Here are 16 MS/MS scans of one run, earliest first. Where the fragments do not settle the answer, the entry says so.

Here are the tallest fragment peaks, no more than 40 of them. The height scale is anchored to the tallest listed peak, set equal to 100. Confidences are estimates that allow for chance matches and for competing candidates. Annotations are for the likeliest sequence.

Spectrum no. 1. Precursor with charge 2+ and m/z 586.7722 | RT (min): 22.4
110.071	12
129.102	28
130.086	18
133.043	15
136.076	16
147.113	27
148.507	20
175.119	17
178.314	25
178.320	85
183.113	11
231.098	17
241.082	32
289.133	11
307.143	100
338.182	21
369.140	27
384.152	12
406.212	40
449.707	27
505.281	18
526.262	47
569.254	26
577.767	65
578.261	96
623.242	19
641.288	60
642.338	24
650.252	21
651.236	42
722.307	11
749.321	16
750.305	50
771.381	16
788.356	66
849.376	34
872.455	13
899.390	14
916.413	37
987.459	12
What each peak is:
147.113: y1 +K
307.143: y2 +C(cam)
406.212: y3 +V
505.281: y4 +V
642.338: y5 +H
771.381: y6 +E
987.459: y8 +TD
129.102: y1-18
130.086: y1-17
289.133: y2-18
384.152: b4-18
650.252: b6-18
651.236: b6-17
749.321: b7-18
750.305: b7-17
849.376: b8-17
577.767: p-18(2+)
578.261: p-17(2+)
110.071: immonium H
133.043: immonium C(cam)
Call: QGTDEHVVC(cam)K
Confidence: 99%
PTMs: carbamidomethylation on C9
Mass error: +0.6 ppm
Share of listed intensity explained: 53%

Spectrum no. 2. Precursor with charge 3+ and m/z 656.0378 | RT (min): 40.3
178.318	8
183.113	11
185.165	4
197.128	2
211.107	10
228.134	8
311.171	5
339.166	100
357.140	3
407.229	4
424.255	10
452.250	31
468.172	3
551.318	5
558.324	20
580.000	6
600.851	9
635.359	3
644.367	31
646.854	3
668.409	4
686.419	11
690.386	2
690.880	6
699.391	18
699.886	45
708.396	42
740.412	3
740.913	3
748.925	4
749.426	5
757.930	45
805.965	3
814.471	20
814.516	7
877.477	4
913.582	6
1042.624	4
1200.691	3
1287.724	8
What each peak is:
635.359: y13(2+)
699.391: y14(2+) +Q
748.925: y15(2+) +V
580.000: y17(3+) +QL
228.134: b2 +QV
690.386: y14-18(2+)
690.880: y14-17(2+)
740.412: y15-17(2+)
211.107: b2-17
339.166: b3-17
452.250: b4-17
551.318: b5-17
424.255: int VVQP
740.913: y15-17(2+) isotope
749.426: y15(2+) isotope
Call: QVQLVQSGGGVVQPGRSLR via the M+1 peak
Confidence: 60%
Runners-up: other, 40%

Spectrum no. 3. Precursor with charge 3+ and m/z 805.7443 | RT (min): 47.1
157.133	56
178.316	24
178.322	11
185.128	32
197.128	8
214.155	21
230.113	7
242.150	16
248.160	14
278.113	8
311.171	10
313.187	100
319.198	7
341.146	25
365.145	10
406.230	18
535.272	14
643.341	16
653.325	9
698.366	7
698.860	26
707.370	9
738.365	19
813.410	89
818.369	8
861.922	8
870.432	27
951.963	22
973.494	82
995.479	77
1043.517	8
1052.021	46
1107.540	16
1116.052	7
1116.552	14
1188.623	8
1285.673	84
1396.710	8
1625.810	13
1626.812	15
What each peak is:
1285.673: y10
643.341: y10(2+)
707.370: y11(2+) +Q
951.963: y15(2+)
995.479: y16(2+) +S
1052.021: y17(2+) +L
242.150: b2 +IQ
313.187: b3 +A
1396.710: y11-17
698.366: y11-18(2+)
698.860: y11-17(2+)
1043.517: y17-17(2+)
870.432: b8-17
214.155: a2
157.133: int AL-28
185.128: int AL
Call: IQALSLC(pam)SDQQSHLEFRVNR
Confidence: 35%
Runners-up: other, 65%

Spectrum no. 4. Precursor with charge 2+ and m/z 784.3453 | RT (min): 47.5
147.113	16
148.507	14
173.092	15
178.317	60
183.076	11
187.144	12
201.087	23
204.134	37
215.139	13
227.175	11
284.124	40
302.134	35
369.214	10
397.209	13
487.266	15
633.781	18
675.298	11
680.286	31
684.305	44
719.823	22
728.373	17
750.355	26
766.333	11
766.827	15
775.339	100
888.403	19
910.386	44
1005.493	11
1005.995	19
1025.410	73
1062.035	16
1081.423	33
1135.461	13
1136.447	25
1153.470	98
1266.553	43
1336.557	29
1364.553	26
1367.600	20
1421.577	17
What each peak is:
147.113: y1 +K
204.134: y2 +G
487.266: y4 +PW
728.373: y7 +PSG
888.403: y8 +C(cam)
1025.410: y9 +D(na)
1153.470: y10 +Q
1266.553: y11 +L
633.781: y11(2+)
1367.600: y12 +T
684.305: y12(2+)
719.823: y13(2+) +A
201.087: b2 +EA
302.134: b3 +T
680.286: b6 +LQD(na)
1081.423: b10
1364.553: b12 +PW
1421.577: b13 +G
1135.461: y10-18
1136.447: y10-17
675.298: y12-18(2+)
183.076: b2-18
284.124: b3-18
397.209: b4-18
173.092: a2
1336.557: a12
775.339: p-18(2+)
187.144: int TL-28
215.139: int TL
Call: EATLQDC(cam)PSGPWGK with a sodium ion in place of a proton (+21.982 Da) (unlocalised)
Confidence: 90%

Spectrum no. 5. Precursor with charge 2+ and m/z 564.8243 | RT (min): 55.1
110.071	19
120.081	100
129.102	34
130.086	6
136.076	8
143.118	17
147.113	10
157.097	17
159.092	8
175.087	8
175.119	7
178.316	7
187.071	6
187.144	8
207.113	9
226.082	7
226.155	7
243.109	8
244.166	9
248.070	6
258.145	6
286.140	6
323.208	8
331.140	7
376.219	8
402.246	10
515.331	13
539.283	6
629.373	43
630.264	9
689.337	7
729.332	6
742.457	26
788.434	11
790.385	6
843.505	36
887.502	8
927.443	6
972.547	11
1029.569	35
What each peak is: none
Call: unassigned

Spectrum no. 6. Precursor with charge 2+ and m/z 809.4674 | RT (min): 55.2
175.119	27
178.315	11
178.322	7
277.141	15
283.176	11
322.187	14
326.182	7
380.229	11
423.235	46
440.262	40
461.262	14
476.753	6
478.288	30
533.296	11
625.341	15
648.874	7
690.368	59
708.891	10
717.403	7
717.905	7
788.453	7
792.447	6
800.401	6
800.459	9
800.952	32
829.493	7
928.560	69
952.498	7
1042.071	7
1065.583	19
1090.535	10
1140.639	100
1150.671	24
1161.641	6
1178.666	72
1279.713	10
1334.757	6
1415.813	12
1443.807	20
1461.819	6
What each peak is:
175.119: y1 +R
440.262: y4 +PPA
829.493: y7 +YLL
928.560: y8 +V
1140.639: y10 +PD
648.874: y11(2+) +R
717.403: y12(2+) +H
322.187: b3 +ALH
478.288: b4 +R
690.368: b6 +PD
952.498: b8 +VY
476.753: b8(2+)
1065.583: b9 +L
533.296: b9(2+)
1178.666: b10 +L
1443.807: b13 +PPA
326.182: y3-17
423.235: y4-17
1279.713: y11-17
708.891: y12-17(2+)
461.262: b4-17
1161.641: b10-17
1150.671: a10
1415.813: a13
800.459: p-18(2+)
800.952: p-17(2+)
717.905: y12(2+) isotope
Call: ALHRPDVYLLPPAR
Confidence: 99%
PTMs: none
Mass error: +3.2 ppm
Share of listed intensity explained: 85%

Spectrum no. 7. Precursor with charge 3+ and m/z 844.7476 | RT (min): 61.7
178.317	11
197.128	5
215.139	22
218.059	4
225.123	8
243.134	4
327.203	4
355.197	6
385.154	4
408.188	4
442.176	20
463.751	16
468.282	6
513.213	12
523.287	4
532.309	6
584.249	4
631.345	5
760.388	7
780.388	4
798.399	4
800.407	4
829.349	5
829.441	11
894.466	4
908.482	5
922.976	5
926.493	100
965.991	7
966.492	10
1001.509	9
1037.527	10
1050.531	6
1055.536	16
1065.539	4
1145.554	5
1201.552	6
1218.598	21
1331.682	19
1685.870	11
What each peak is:
532.309: y4
829.441: y7 +PAE
926.493: y8 +P
463.751: y8(2+)
1055.536: y9 +E
1218.598: y10 +Y
1331.682: y11 +L
1685.870: y15
965.991: y18(2+) +SGT
1001.509: y19(2+) +A
1065.539: y21(2+) +GA
1145.554: y23(2+) +GC
243.134: b2 +EL
1201.552: b14
908.482: y8-18
1037.527: y9-18
225.123: b2-18
385.154: b4-18
442.176: b5-18
513.213: b6-18
584.249: b7-18
829.349: b10-18
215.139: a2
218.059: int GCG
355.197: int PSGI
468.282: int PSGIL
523.287: int PPAEK
631.345: int PSGILY
966.492: y18(2+) isotope
Call: ELGCGAASGTPSGILYEPPAEKEQK
Confidence: 90%
PTMs: none
Mass error: -0.2 ppm
Share of listed intensity explained: 86%

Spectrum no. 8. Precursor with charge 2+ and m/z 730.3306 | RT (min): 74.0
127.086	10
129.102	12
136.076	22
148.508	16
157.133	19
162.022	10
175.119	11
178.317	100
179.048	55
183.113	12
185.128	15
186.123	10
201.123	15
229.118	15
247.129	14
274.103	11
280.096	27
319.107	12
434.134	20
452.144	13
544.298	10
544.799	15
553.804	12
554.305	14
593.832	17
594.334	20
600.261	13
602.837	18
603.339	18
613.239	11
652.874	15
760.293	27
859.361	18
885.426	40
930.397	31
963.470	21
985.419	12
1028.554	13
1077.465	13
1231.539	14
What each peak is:
247.129: y2 +LD
600.261: y5 +HDT
760.293: y6 +C(cam)
859.361: y7 +V
930.397: y8 +A
1077.465: y9 +F
1231.539: y11 +GP
229.118: b2 +LD
201.123: a2
Call: LDGPFAVC(cam)HDTLD
Confidence: 99%
PTMs: carbamidomethylation on C8
Mass error: +1.2 ppm
Share of listed intensity explained: 21%

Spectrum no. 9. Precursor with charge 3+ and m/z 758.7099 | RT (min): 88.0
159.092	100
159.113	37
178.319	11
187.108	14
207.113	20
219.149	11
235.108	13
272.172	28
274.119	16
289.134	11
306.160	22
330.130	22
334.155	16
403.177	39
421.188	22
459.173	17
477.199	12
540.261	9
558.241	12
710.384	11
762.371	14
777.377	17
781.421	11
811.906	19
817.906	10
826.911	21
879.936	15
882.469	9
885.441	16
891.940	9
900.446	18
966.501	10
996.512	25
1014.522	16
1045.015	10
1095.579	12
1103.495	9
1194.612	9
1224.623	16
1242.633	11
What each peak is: none
Call: no reliable match

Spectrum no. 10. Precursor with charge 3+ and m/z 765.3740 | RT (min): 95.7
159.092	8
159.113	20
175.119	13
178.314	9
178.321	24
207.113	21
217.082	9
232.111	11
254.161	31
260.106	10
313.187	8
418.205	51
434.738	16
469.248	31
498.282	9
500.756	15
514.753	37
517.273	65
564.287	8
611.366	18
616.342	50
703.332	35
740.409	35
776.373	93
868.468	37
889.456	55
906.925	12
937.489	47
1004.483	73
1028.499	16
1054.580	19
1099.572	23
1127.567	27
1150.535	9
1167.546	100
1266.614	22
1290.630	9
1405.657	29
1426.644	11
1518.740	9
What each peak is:
175.119: y1 +R
418.205: y4 +GGE
517.273: y5 +V
616.342: y6 +V
776.373: y7 +C(cam)
889.456: y8 +L
1004.483: y9 +D
1167.546: y10 +Y
1266.614: y11 +V
1426.644: y12 +C(cam)
254.161: b2 +PR
498.282: b4 +PF
611.366: b5 +L
740.409: b6 +E
868.468: b7 +Q
434.738: b7(2+)
1028.499: b8 +C(cam)
514.753: b8(2+)
1127.567: b9 +V
564.287: b9(2+)
1290.630: b10 +Y
1405.657: b11 +D
703.332: b11(2+)
1518.740: b12 +L
1099.572: a9
232.111: int C(cam)V-28
260.106: int C(cam)V
313.187: int VVGG
Call: PRPFLEQC(cam)VYDLC(cam)VVGGER
Confidence: 99%
PTMs: carbamidomethylation on C8 and carbamidomethylation on C13
Mass error: +0.8 ppm
Share of listed intensity explained: 80%

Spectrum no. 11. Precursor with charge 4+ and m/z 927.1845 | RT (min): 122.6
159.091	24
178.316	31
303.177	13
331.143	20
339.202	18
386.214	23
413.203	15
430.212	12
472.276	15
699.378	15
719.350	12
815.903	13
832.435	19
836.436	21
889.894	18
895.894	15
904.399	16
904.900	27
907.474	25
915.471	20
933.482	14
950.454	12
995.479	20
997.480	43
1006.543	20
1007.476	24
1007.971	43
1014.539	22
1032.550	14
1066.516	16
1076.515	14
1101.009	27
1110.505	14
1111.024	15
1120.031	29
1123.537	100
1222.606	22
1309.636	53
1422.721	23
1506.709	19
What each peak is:
386.214: y3 +PNR
699.378: y6 +EAL
836.436: y7 +H
907.474: y8 +A
1006.543: y9 +V
815.903: y14(2+)
950.454: y17(2+) +TGQ(-nh3)
1007.476: y18(2+) +N
719.350: b6
832.435: b7 +L
933.482: b8 +T
1032.550: b9 +V
1506.709: b13
915.471: b8-18
1014.539: b9-18
430.212: int C(cam)VVA
159.091: immonium W
1007.971: y18(2+) isotope
Call: YFAHSILTVSEEEWNTGQ(-nh3)TYTC(cam)VVAHEALPNR
Confidence: 35%
Runners-up: other, 65%

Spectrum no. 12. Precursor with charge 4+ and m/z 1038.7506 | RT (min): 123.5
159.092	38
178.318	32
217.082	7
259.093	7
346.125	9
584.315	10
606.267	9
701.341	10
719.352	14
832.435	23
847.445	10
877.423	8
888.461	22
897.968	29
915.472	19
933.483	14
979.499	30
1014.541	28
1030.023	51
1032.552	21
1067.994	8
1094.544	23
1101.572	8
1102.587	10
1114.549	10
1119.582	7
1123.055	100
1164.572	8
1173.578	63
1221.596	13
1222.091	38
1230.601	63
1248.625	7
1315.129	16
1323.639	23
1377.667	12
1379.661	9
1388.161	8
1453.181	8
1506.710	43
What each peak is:
847.445: y15(2+)
897.968: y16(2+) +T
979.499: y17(2+) +Y
1030.023: y18(2+) +T
1094.544: y19(2+) +E
1123.055: y20(2+) +G
1173.578: y21(2+) +T
1230.601: y22(2+) +N
1323.639: y23(2+) +W
1388.161: y24(2+) +E
606.267: b5
719.352: b6 +I
832.435: b7 +L
933.483: b8 +T
1032.552: b9 +V
1119.582: b10 +S
1248.625: b11 +E
1377.667: b12 +E
1506.710: b13 +E
584.315: y10-17(2+)
1114.549: y20-17(2+)
1164.572: y21-18(2+)
1221.596: y22-18(2+)
1222.091: y22-17(2+)
1315.129: y23-17(2+)
1379.661: y24-17(2+)
701.341: b6-18
915.472: b8-18
1014.541: b9-18
1101.572: b10-18
217.082: int SE
259.093: int EE
346.125: int SEE
159.092: immonium W
Call: YFAHSILTVSEEEWNTGETYTCVVAHEALPNRVTER
Confidence: 90%
PTMs: none
Mass error: +0.9 ppm
Share of listed intensity explained: 90%

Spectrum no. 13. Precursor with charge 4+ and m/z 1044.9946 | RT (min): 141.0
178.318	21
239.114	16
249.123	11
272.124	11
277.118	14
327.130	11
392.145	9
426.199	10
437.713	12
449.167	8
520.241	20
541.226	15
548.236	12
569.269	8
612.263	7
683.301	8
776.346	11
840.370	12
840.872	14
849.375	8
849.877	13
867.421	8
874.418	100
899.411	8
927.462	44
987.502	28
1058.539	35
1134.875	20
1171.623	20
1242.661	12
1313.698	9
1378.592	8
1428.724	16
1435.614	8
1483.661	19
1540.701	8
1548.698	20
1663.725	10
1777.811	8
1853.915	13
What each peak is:
569.269: y5
874.418: y8 +PAH
437.713: y8(2+)
987.502: y9 +L
1058.539: y10 +A
1171.623: y11 +L
1242.661: y12 +A
1313.698: y13 +A
1428.724: y14 +D
1853.915: y18
927.462: y18(2+)
277.118: b2 +FE
392.145: b3 +D
449.167: b4 +G
548.236: b5 +V
776.346: b7 +LD
249.123: a2
520.241: a5
272.124: int DGV
327.130: int PDN
426.199: int PDNV
541.226: int PDNVD
612.263: int PDNVDA
Call: FEDGVLDPDYPRNISDGFDGIPDNVDAALALPAHSYSGR via the M+1 peak
Confidence: 60%
Runners-up: FEDGVLDPDYPRN(deam)ISDGFDGIPDNVDAALALPAHSYSGR, 30%
Deamidation and a 13C precursor both add about 1 Da.

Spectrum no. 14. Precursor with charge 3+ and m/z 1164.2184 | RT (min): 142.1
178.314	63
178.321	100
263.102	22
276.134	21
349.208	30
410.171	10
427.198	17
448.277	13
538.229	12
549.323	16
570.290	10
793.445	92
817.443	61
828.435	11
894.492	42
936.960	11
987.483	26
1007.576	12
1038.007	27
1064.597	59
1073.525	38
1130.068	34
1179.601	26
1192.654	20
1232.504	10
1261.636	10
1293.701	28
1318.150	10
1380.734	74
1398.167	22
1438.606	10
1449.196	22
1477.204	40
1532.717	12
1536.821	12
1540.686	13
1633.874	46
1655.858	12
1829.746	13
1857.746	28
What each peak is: none
Call: no peptide assigned

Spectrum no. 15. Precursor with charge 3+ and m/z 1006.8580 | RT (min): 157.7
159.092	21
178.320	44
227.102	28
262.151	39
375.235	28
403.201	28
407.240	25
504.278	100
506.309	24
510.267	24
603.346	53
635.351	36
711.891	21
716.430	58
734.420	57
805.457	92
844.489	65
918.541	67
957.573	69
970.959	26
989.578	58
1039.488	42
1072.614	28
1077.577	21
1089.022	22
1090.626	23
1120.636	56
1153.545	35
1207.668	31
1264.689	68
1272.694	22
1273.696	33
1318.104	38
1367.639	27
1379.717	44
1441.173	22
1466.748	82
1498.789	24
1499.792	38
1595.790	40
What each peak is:
262.151: y2 +SR
375.235: y3 +I
504.278: y4 +E
603.346: y5 +V
716.430: y6 +L
844.489: y7 +Q
957.573: y8 +L
1120.636: y9 +Y
1207.668: y10 +S
1264.689: y11 +G
1379.717: y12 +N(deam)
1466.748: y13 +S
1595.790: y14 +E
407.240: b4
506.309: b5 +V
635.351: b6 +E
734.420: b7 +V
805.457: b8 +A
918.541: b9 +L
989.578: b10 +A
1090.626: b11 +T
711.891: b14(2+) +FNA
1072.614: b11-18
Call: VVHAVEVALATFNAESN(deam)GSYLQLVEISR via the M+1 peak
Confidence: 90%
PTMs: deamidation on N17
Share of listed intensity explained: 70%

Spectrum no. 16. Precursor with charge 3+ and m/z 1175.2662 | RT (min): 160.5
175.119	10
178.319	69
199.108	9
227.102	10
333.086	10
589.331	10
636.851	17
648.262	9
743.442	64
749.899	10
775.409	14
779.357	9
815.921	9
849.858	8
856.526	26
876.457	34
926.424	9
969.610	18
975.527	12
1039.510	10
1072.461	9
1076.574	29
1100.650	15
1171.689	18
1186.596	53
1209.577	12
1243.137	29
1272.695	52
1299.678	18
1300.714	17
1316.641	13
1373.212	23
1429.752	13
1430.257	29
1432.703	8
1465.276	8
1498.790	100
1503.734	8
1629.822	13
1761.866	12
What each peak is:
175.119: y1 +R
743.442: y6
856.526: y7 +L
969.610: y8 +L
1100.650: y9 +M
1171.689: y10 +A
1186.596: y20(2+)
1243.137: y21(2+) +L
1299.678: y22(2+) +I
1373.212: y23(2+) +F
1429.752: y24(2+) +L
1465.276: y25(2+) +A
779.357: b8
926.424: b9 +F
1039.510: b10 +I
648.262: b7-18
199.108: int PE-28
227.102: int PE
1430.257: y24(2+) isotope
Call: YTGN(deam)ASALFILPDQDKMEEVEAMLLPETLKR
Confidence: 75%
Runners-up: other, 25%

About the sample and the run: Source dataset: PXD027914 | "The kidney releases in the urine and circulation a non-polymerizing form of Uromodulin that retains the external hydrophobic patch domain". The specimen is from Homo sapiens. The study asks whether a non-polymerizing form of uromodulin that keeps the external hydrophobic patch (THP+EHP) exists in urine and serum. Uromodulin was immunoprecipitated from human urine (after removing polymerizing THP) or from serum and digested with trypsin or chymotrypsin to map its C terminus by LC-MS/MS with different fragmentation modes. Sample conditions: method: Orbitrap Fusion Lumos, trypsin digest, EThcD. Proteolysis: trypsin. Tandem mass spectra were obtained by HCD.